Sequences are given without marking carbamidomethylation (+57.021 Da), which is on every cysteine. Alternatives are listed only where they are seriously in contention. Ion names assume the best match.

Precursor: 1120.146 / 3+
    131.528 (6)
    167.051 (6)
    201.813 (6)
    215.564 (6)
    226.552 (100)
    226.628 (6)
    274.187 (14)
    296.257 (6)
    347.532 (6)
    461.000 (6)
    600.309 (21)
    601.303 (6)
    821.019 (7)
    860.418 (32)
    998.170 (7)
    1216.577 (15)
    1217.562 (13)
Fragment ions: {"274.187": "y2", "600.309": "y5", "860.418": "y7", "1216.577": "y12"}
Peptide call: NGEMEADVVEVMACNYGCIGGGGQPYPNDVR, possible, 60%
Observed mass: 3357.416 Da

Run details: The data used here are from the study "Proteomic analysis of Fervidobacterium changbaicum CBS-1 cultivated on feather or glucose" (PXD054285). This one is from Fervidobacterium changbaicum. Experimental condition: strain: CBS-1; genome: CP026721. The proteins were cleaved with trypsin. Acquired on Orbitrap Exploris 480.